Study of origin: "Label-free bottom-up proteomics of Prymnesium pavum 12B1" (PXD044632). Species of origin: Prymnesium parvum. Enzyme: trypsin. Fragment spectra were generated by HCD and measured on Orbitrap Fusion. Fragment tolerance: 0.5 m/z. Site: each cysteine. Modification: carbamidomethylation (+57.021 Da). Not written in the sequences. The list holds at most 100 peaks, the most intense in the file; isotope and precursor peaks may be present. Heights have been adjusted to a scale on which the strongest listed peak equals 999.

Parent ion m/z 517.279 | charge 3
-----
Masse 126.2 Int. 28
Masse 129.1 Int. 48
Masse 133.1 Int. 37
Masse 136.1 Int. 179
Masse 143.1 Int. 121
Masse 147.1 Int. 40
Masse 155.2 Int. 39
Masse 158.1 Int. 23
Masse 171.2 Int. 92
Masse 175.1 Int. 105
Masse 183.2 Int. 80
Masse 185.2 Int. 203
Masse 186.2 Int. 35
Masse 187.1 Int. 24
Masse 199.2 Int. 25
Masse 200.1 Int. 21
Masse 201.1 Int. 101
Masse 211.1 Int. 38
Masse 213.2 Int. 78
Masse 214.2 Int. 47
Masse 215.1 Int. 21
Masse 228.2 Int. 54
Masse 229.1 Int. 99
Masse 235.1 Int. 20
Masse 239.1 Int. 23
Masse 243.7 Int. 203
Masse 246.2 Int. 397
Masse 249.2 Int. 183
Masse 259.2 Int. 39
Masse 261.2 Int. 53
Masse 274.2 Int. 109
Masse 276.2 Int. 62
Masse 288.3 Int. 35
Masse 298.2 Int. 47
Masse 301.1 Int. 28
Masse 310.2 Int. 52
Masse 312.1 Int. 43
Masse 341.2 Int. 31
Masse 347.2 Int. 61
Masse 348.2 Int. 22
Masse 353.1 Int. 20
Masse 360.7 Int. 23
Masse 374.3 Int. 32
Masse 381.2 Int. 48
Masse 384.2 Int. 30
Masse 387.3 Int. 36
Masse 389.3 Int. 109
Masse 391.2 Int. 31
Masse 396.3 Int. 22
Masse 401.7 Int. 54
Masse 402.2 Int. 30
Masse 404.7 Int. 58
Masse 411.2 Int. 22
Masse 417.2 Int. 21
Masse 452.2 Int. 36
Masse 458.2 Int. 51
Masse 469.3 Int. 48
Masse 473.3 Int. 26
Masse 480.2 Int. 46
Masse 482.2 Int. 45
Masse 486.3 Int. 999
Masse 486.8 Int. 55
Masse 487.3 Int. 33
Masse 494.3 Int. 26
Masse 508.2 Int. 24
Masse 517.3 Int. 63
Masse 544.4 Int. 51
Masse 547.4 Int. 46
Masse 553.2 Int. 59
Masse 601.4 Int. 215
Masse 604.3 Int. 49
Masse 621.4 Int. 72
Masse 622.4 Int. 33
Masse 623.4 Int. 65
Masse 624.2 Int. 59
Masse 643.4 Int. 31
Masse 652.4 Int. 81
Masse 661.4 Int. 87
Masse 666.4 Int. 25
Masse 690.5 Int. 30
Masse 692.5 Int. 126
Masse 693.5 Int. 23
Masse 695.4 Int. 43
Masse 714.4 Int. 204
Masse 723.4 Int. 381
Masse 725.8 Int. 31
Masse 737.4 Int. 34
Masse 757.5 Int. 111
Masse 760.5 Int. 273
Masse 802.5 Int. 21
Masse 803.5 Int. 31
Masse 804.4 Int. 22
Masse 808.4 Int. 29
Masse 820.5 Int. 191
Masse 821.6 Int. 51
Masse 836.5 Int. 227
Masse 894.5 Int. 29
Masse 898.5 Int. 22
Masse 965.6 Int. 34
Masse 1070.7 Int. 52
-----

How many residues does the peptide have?
Peptide length = 15 residues.

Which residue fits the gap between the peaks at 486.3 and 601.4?
Observed 115.1, residue mass 115.0, matched to aspartate (D).

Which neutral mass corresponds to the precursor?
1548.815 Da, where the mass equals 3 times (m/z − 1.00728).

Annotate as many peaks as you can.
a2 at 143.1, b2 at 171.2, y1 at 175.1, y4^2 at 243.7, y2 at 276.2, y3 at 389.3, y4 at 486.3, y5 at 601.4, b7 at 652.4, y13^2 at 690.5, y6 at 714.4, b8 at 723.4, b9 at 836.5, y8 at 898.5, y10 at 1070.7

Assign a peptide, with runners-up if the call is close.
VAATHGDAILDPLTR 0.99

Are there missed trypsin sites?
No missed sites.